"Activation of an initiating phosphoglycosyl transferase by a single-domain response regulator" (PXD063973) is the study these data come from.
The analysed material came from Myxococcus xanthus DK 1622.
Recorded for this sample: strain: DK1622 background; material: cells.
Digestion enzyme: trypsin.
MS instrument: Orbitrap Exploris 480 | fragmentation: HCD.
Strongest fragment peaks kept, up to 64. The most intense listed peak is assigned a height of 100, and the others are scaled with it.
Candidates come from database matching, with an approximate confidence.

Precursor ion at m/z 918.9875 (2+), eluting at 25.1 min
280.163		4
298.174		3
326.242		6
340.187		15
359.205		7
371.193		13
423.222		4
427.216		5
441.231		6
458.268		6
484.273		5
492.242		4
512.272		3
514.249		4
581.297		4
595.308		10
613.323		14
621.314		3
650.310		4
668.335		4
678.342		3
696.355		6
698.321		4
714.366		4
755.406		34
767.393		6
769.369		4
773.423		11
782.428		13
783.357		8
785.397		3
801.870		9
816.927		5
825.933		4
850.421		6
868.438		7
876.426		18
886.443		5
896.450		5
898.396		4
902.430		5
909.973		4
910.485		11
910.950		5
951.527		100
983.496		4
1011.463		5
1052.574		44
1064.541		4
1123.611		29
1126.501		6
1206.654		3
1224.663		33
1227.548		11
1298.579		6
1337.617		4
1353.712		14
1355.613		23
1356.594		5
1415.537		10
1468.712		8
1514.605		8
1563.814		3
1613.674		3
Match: VSSPLETATPVPAEVSPR
Match confidence: 99%
Close rivals: -
Calculated monoisotopic mass: 1835.9629 Da
Explained intensity: 70%
Backbone bonds with an ion: 12 of 17
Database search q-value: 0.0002
Organism: Myxococcus xanthus
Neutral mass: 1835.960 Da
Order taken from the database: V1-S2, P12-E14, S16-R18
What each peak is: 359.205 is y_3; 458.268 is y_4; 755.406 is y_7; 951.527 is y_9; 1052.574 is y_10; 1123.611 is y_11; 1224.663 is y_12; 1353.712 is y_13; 1563.814 is y_15; 782.428 is y_15^2+; 825.933 is y_16^2+; 371.193 is b_4; 484.273 is b_5; 613.323 is b_6; 714.366 is b_7; 785.397 is b_8; 886.443 is b_9; 983.496 is b_10; 1206.654 is y_12-H2O; 773.423 is y_15-H2O^2+; 816.927 is y_16-H2O^2+; 595.308 is b_6-H2O; 696.355 is b_7-H2O; 767.393 is b_8-H2O; 868.438 is b_9-H2O; 909.973 is precursor-H2O^2+; 910.485 is precursor-NH3^2+; 280.163 is internal SPL-H2O; 298.174 is internal SPL; 340.187 is internal PLE; 427.216 is internal SPLE; 441.231 is internal PLET; 512.272 is internal PLETA; 581.297 is internal PAEVSP